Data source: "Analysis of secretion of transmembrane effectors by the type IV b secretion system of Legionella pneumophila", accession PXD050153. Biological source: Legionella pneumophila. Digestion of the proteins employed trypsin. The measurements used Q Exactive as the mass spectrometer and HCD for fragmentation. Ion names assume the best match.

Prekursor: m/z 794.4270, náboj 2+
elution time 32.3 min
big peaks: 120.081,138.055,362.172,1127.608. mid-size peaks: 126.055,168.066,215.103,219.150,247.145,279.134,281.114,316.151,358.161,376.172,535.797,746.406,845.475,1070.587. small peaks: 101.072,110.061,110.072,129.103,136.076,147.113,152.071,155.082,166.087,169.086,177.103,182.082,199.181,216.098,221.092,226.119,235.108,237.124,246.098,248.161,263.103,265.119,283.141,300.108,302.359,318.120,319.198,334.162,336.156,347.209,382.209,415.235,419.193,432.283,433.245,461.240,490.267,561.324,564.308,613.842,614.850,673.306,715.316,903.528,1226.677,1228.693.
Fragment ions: 147.113 y1 +K; 248.161 y2 +T; 319.198 y3 +A; 432.283 y4 +L; 561.324 y5 +E; 746.406 y7 +GQ; 845.475 y8 +V; 1070.587 y10 +PQ; 535.797 y10^2; 1127.608 y11 +G; 564.308 y11^2; 1226.677 y12 +V; 613.842 y12^2; 215.103 b2 +VD; 362.172 b3 +F; 461.240 b4 +V; 129.103 y1-H2O; 433.245 a4; 155.082 internal GP; 219.150 internal FV-CO; 226.119 internal PQ; 235.108 internal DF-CO; 247.145 internal FV; 263.103 internal DF; 283.141 internal GPQ; 382.209 internal VGPQ; 419.193 internal DFVG; 101.072 Q immonium; 120.081 F immonium
Possible identities: {"VDFVGPQVGQELATK": "99%"}
Modifications: none | Calculated monoisotopic mass: 1586.8304 Da | Bond coverage: 11 of 14 | Source protein: Protein-export membrane protein SecF (secF, A0A2S6EXV4) | Species: Legionella pneumophila | Order not fixed by the main ion series: V1-D2, P6-Q7, G9-Q10